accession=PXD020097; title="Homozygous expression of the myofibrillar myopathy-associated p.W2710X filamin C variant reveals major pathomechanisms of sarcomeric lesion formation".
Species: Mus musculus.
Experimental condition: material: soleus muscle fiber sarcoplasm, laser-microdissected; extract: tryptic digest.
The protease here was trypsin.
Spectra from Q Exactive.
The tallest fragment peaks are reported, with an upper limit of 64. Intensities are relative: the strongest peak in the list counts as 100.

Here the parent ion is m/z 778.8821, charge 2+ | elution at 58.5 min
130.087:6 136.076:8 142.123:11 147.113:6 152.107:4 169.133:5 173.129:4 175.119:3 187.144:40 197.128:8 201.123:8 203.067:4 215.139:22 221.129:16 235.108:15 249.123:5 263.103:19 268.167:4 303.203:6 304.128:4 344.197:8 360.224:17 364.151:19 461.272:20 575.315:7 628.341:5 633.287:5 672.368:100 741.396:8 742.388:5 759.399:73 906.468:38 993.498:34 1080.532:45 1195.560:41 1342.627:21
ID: LTFDSSFSPNTGK[+27.9949]K
Match probability: 90%
Also possible: n/a
Modifications: formylation on K13
Formula: C69H105N17O24
Mass error: -1.4 ppm
Intensity explained: 91%
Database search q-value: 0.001
Source protein: Non-selective voltage-gated ion channel VDAC1 (Vdac1, Q60932)
Location: 110-123
Species: Mus musculus
Residues the ladder does not order: L1-T2
Annotated peaks: y6 672.368 | y7 759.399 | y10 1080.532 | y11 1195.560 | a2 187.144 | y8 906.468 | y9 993.498 | b2 215.139 | y12 1342.627 | y4 461.272 | int FD 263.103 | int TFD 364.151 | y3 360.224 | int TF-CO 221.129 | int SF 235.108 | b3-H2O 344.197 | y7-H2O 741.396 | b2-H2O 197.128 | y5 575.315 | y2 303.203 | y1 147.113 | y1-NH3 130.087 | int TF 249.123 | b6-H2O 633.287 | int DS 203.067